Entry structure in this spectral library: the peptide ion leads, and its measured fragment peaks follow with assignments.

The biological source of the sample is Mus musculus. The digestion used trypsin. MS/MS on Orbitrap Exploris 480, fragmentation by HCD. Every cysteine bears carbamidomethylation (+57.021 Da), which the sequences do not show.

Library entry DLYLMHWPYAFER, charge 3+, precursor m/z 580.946
110.071 195 imm(H)
120.081 111 imm(F)
129.102 72
130.065 109
136.076 472 imm(Y)
141.102 51
157.134 159
159.092 368 imm(W)
169.134 43
175.119 125 y1
183.113 86
185.129 45
189.105 40
201.124 999 a2
229.119 216 b2
249.160 93 internal LY-CO
269.107 141 internal MH
277.155 69 internal LY
284.104 40
296.151 52 internal HW-CO
301.130 74
304.162 47 y2
324.147 105 internal HW
382.193 89 internal LMH
392.183 39 b3
400.198 68
405.210 104
451.229 62 y3
455.187 75 internal MHW
485.249 53
504.281 60
517.260 74
522.268 89 y4
532.297 242
545.252 92 internal YLMH
553.265 135 y8++
567.294 42
584.319 54
601.298 45
618.322 244
618.783 70 y9++
619.295 55
675.325 40 y10++
675.829 52 y10++ isotope
685.333 75 y5
686.327 50
703.344 48
716.329 48
731.333 86
747.361 124
756.860 201 y11++
757.358 204 y11++ isotope
763.390 50
782.384 780 y6
805.377 38
853.452 75
918.450 56
930.425 52
933.434 91
966.541 76
968.465 362 y7
1047.484 140
1105.524 94 y8
1236.564 41 y9
Assignment confidence: secure